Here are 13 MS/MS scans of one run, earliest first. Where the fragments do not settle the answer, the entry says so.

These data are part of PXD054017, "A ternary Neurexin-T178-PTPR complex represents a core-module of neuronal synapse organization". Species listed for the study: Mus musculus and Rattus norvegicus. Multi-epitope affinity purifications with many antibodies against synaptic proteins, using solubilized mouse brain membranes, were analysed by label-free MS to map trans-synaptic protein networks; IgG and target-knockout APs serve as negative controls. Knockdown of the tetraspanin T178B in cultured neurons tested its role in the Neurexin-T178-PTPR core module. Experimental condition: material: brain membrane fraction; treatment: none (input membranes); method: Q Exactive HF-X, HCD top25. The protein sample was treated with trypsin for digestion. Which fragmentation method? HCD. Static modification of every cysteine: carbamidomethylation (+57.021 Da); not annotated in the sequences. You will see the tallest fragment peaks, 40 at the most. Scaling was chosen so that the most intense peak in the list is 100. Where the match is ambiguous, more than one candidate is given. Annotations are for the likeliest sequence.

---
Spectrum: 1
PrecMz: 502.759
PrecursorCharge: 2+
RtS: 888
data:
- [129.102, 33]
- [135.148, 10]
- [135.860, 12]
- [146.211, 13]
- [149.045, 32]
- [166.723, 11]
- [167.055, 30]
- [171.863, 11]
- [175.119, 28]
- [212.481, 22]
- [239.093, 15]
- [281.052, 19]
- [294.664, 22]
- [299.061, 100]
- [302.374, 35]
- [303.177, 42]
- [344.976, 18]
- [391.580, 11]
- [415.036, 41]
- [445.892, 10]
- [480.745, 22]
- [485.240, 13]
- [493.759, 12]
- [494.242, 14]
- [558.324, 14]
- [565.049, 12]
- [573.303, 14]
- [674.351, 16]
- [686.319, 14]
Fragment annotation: no ion series assigned
Candidate: unassigned

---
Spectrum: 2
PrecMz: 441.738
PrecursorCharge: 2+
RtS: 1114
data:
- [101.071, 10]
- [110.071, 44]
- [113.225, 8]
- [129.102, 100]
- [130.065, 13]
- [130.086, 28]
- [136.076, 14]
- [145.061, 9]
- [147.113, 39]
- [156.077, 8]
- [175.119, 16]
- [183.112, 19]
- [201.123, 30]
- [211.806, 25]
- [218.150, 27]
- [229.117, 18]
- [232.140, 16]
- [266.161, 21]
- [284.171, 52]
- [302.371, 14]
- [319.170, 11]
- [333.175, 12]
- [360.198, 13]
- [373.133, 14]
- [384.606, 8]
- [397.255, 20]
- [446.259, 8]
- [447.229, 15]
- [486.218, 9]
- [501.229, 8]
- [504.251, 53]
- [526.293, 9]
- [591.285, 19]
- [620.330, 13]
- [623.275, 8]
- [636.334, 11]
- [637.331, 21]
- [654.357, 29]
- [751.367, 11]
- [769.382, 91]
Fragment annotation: imm. Q (101.07); imm. H (110.07); y1-H2O (129.10); y1-NH3 (130.09); y1 (147.11); a2 (201.12); b2 (229.12); y2-H2O (266.16); y2 (284.17); y5-NH3 2+ (319.17); DQE internal (373.13); y3 (397.26); b4 (486.22); y4 (526.29); y5-NH3 (637.33); y5 (654.36); y6-H2O (751.37); y6 (769.38)
Candidate: IDQEIHK, probability 98%
Probable second peptide in the scan: AKDWGSSSGSQGR, charge 3, m/z 441.54; its peaks: y1 (175.12); y2 (232.14); y3 (360.20); y4 (447.23); y5 (504.25); y6 (591.29)

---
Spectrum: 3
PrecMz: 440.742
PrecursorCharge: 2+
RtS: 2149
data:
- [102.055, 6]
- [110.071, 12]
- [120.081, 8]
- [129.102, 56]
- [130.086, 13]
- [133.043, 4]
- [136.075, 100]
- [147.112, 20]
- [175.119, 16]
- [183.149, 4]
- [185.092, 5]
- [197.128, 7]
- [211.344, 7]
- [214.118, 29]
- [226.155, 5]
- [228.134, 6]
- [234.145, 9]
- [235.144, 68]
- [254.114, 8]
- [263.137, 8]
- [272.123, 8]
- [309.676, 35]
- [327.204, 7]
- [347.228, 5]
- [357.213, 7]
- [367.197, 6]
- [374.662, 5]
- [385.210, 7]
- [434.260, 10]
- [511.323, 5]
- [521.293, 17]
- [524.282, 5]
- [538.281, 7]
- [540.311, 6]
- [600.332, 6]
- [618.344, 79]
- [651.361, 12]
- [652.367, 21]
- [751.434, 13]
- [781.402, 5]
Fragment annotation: y1-H2O (129.10); y1-NH3 (130.09); imm. Y (136.08); y1 (147.11); PS internal (185.09); y2 (234.15); a2 (235.14); PSS-H2O internal (254.11); b2 (263.14); PSS internal (272.12); y6 2+ (309.68); y3 (347.23); PSSL internal (385.21); y4 (434.26); y5 (521.29); y6-H2O (600.33); y6 (618.34); y7 (781.40)
Candidate: VYPSSLSK, probability 99%

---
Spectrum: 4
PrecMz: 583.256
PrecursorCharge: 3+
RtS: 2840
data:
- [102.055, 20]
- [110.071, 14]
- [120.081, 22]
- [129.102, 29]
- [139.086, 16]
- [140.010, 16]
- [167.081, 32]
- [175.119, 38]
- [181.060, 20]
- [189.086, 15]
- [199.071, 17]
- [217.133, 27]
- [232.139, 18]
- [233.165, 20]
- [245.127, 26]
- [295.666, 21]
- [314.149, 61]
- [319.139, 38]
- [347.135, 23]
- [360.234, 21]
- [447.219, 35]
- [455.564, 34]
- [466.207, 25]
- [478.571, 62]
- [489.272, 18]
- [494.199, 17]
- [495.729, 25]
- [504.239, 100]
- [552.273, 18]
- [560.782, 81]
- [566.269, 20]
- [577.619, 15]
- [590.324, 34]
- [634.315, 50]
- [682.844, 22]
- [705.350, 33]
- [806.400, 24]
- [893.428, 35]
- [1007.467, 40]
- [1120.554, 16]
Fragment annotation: no ion series assigned
Candidate: not identified

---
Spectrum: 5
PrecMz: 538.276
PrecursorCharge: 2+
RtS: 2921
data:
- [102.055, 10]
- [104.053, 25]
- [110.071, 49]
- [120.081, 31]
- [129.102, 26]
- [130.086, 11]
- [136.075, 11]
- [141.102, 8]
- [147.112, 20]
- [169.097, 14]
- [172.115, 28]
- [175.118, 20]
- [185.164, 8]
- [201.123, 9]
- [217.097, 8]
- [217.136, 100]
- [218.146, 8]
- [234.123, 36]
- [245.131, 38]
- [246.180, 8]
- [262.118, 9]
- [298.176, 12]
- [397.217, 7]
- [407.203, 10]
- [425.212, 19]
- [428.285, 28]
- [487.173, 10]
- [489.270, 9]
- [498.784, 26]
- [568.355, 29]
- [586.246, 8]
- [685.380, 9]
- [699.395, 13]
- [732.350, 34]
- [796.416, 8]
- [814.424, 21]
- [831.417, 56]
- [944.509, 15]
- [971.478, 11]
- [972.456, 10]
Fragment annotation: imm. E (102.06); imm. M (104.05); y1-H2O (129.10); y1-NH3 (130.09); y1 (147.11); a2 (217.14); b2 (245.13); y2 (246.18); y7-H2O 2+ (407.20); NENE internal (487.17); y4 (489.27); y6 (732.35); y7 (831.42); y8 (944.51)
Candidate: MLVNENEVK, probability 95%

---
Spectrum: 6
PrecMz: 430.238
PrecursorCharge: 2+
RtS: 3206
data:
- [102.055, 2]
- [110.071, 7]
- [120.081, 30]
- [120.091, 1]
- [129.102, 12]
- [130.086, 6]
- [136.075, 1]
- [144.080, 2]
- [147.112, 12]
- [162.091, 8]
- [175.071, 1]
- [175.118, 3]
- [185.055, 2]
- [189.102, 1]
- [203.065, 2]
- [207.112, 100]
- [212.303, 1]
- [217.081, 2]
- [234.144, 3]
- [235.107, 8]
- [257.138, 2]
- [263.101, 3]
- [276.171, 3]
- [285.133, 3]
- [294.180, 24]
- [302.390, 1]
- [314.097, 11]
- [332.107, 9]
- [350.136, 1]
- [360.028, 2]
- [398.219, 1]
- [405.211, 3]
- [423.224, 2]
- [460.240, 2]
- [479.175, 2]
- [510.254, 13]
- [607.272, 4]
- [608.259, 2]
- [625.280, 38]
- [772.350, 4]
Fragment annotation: imm. H (110.07); imm. F (120.08); y1-H2O (129.10); y1-NH3 (130.09); y1 (147.11); y2 (234.14); a2 (257.14); b2 (285.13); b3 (398.22)
Candidate: HFLLDSK, probability 70%

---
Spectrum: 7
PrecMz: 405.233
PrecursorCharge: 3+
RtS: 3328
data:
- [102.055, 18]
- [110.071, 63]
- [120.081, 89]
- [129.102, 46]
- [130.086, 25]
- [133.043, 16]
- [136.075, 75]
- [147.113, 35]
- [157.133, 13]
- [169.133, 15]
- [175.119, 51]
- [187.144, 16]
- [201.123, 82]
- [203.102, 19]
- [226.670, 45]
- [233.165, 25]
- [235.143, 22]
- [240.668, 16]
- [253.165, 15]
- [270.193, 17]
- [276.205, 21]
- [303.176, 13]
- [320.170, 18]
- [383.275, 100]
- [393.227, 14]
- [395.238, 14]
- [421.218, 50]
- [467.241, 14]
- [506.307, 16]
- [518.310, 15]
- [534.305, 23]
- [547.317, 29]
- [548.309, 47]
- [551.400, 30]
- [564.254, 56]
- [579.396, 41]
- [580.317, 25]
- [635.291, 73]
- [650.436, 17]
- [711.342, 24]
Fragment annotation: imm. C(cam) (133.04); y1 (175.12); b4 2+ (240.67); b2-NH3 (253.17); b2 (270.19); y2 (303.18); b3 (383.28); a5 (551.40); y4 (564.25); b5 (579.40); y5 (635.29); b6 (650.44)
Candidate: LRLPVACTQR, probability 95%

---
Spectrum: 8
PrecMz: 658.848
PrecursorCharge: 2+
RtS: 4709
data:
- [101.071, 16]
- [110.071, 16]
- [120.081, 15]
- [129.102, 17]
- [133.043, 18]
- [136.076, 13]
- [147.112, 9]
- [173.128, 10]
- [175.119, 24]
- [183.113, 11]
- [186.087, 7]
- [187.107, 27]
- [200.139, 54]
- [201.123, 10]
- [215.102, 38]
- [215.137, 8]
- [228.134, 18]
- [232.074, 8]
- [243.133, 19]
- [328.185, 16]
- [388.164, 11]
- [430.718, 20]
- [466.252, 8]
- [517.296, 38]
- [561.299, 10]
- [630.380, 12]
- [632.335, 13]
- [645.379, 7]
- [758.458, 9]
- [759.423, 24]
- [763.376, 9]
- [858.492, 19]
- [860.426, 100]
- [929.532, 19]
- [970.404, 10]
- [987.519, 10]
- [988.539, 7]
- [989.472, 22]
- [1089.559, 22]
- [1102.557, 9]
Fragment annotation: y1-H2O (129.10); imm. C(cam) (133.04); y1 (147.11); a2 (200.14); b2 (228.13); b3 (388.16); y5 (517.30); y6 (630.38); y7 (759.42); y8 (858.49); y9 (929.53); y10 (1089.56)
Candidate: NLCAVELPSSVK, probability 99%

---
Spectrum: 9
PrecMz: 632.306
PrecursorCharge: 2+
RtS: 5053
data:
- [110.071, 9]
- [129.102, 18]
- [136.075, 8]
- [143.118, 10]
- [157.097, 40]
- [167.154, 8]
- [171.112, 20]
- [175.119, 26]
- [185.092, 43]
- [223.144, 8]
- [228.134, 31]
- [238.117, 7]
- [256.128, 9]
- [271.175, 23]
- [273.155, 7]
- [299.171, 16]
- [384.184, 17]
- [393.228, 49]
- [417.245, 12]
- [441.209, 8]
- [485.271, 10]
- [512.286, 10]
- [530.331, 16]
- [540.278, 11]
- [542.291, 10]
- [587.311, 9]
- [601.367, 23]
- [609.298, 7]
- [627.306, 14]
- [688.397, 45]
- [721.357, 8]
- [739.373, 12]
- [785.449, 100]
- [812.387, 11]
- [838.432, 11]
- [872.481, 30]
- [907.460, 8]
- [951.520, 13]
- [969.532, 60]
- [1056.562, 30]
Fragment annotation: no ion series assigned
Candidate: unknown
Several fragments fit a peptide of similar m/z: LGGAPTGQGVSPSPSAILER, charge 3, m/z 632.01; its peaks: b2 (171.11); y1 (175.12); b3 (228.13); b4 (299.17); y3 (417.25); y4 (530.33); y5 (601.37); y6 (688.40); b9 (739.37); y7 (785.45); b10 (838.43); y8 (872.48); y9 (969.53); y10 (1056.56)

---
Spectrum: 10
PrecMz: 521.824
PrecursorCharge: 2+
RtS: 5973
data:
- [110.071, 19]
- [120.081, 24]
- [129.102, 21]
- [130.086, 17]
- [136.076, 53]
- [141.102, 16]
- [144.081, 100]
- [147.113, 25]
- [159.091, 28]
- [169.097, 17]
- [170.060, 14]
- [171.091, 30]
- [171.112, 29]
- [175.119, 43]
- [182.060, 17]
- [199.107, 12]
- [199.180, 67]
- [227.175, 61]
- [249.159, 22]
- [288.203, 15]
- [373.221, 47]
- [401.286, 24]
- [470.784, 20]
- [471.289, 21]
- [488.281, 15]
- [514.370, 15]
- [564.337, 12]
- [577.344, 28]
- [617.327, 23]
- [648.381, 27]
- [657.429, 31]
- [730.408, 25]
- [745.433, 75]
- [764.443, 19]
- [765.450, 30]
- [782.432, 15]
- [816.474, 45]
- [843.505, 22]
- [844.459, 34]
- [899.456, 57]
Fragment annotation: imm. F (120.08); y1 (175.12); a2 (199.18); b2 (227.18); y7 2+ (373.22); y5 (577.34); y6 (648.38); y7 (745.43); y8 (816.47)
Candidate: LLAPAALAFR, probability 95%

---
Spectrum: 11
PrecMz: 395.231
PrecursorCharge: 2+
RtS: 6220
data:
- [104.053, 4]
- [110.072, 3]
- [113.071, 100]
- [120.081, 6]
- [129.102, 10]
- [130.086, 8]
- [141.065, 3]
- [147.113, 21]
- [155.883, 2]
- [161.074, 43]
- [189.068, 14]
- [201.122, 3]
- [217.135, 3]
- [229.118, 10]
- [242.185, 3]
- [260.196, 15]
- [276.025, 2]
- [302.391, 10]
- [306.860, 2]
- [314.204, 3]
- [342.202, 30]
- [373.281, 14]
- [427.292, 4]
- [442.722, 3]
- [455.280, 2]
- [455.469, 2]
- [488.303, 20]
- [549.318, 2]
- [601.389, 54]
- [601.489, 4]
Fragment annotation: imm. M (104.05); y1-H2O (129.10); y1-NH3 (130.09); y1 (147.11); a2 (161.07); b2 (189.07); LD-CO internal (201.12); LD internal (229.12); y2-H2O (242.19); y2 (260.20); LDL internal (342.20); y3 (373.28); LDLL internal (455.28); y4 (488.30); y5 (601.39)
Candidate: GMLDLLK, probability 95%

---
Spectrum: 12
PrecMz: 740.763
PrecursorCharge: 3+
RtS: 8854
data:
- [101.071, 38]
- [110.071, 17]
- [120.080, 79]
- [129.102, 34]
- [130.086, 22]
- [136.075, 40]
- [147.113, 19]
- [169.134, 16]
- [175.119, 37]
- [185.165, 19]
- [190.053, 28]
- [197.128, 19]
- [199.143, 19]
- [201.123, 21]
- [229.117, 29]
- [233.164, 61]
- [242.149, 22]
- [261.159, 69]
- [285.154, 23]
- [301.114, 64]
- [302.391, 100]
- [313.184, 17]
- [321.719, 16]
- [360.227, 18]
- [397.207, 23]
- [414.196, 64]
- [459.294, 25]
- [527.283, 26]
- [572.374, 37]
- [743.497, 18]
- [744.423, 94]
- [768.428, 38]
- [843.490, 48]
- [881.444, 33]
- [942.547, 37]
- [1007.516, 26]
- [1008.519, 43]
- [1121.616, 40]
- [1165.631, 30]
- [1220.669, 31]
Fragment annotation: no ion series assigned
Candidate: none found

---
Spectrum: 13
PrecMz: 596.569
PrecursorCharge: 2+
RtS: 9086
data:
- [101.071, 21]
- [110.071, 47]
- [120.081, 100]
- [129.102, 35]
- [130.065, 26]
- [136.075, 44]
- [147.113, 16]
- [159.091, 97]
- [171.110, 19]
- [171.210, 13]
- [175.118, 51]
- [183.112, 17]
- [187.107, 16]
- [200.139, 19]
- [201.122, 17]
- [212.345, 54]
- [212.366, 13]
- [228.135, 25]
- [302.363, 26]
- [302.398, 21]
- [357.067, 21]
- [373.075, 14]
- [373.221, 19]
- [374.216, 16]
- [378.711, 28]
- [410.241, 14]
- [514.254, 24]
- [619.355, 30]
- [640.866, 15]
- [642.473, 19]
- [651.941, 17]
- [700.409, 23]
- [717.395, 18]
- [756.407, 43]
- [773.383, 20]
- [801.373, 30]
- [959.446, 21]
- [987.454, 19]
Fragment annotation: no ion series assigned
Candidate: no confident match